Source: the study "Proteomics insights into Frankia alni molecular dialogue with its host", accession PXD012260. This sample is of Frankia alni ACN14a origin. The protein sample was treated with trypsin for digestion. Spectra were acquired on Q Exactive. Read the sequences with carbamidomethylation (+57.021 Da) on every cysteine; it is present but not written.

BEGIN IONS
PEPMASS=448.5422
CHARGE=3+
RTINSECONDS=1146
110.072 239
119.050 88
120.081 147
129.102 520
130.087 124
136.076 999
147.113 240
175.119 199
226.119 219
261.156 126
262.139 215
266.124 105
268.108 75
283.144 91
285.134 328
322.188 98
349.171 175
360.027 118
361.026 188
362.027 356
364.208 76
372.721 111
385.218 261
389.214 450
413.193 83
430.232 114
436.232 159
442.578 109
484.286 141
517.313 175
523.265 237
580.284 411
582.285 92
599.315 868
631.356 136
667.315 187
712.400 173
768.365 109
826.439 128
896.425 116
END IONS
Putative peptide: YFHQTSGSNFR
Reliability: very high, 99%
Chemical formula: C60H82N18O18 | Error: -0.5 ppm | Intensity explained: 37% | Bond coverage: 8 of 10
Ions assigned: 110.072 = imm. H; 120.081 = imm. F; 136.076 = imm. Y; 175.119 = y1+; 262.139 = y4++; 283.144 = a2+; 322.188 = y2+; 413.193 = internal-FHQ; 436.232 = y3+; 523.265 = y4+; 580.284 = y5+; 667.315 = y6+; 768.365 = y7+; 896.425 = y8+
Probable co-eluting peptide: RIDVDLNKGAGGK/3 at m/z 448.25, with 147.113 = y1+; 261.156 = y3+; 385.218 = b3+; 389.214 = y5+; 484.286 = b4+; 517.313 = y6+; 599.315 = b5+; 631.356 = y7+; 712.400 = b6+; 826.439 = b7+